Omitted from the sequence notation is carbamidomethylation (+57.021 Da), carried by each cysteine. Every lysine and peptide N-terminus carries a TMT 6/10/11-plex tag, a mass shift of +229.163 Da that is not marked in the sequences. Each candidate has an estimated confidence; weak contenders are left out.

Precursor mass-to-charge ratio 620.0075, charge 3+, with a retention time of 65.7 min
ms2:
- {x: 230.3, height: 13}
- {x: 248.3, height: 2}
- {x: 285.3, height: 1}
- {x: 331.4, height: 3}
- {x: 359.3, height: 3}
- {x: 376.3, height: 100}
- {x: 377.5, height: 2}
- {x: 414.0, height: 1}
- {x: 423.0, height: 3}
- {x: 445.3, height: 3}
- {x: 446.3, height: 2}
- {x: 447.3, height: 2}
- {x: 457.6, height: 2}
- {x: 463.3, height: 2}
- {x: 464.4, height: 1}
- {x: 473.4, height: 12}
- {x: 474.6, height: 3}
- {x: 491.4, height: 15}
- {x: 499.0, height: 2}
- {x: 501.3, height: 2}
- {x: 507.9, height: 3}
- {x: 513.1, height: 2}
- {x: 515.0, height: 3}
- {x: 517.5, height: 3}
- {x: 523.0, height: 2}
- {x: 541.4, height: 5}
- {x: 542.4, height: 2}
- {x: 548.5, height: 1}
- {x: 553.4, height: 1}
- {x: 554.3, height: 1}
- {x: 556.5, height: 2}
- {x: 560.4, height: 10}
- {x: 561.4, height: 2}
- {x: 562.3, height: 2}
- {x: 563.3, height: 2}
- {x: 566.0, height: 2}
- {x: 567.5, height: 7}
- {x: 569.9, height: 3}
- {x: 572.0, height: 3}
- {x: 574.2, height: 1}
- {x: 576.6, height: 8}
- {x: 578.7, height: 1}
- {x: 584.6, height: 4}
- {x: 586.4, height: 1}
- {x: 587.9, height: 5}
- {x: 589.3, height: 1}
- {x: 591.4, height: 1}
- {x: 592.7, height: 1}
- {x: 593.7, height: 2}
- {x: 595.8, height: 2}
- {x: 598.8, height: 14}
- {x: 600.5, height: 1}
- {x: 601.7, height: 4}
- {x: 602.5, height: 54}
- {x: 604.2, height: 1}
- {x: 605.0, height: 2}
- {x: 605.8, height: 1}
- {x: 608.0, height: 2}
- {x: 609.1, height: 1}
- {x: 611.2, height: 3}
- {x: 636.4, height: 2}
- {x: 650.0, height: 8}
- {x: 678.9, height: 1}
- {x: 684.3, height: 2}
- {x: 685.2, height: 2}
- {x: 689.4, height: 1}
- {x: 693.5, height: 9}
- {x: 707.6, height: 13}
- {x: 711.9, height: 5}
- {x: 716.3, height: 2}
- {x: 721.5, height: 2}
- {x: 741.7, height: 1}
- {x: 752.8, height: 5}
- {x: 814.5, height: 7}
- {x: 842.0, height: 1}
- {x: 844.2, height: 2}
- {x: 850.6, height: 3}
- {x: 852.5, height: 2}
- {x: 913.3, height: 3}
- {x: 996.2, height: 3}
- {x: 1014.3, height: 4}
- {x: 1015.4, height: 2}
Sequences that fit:
1. SEAPAEVTHFSPK - 0.99
Mods: only the fixed ones
Formula: C78[13C]8H134N18[15N]2O25
Precursor error: -1.7 ppm
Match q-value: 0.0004
From protein: Tetratricopeptide repeat protein 33 (TTC33, Q6PID6)
Residues: 187-199
Protein's organism: Homo sapiens
Residues the ladder does not order: S1-A3, P4-E6, V7-T8
Peak assignments: 359.3 (y1-NH3), 376.3 (y1), 377.5 (y1 iso1), 473.4 (y2), 474.6 (y2 iso1), 507.9 (b8++), 517.5 (b3), 560.4 (y3), 561.4 (y3 iso1), 576.6 (b9++), 650.0 (b10++), 693.5 (b11++), 707.6 (y4), 814.5 (b6)

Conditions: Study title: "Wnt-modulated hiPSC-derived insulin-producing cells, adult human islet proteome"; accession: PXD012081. Species of origin: Homo sapiens. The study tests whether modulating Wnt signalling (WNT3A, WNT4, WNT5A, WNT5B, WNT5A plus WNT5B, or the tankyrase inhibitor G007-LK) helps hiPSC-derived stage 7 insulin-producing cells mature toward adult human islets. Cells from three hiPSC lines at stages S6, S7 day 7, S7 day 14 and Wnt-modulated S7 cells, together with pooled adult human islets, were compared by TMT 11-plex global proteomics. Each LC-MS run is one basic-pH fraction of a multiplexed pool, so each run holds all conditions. Conditions of this sample: run type: fraction series; material: hiPSC-derived pancreatic endocrine cells and adult pancreatic islets (mixed in TMT pool); extract: basic pH reversed-phase peptide fraction. Protease for the digest: trypsin. Setup: Orbitrap Fusion, CID. Low-resolution MS/MS; allow 0.5 m/z on fragment masses.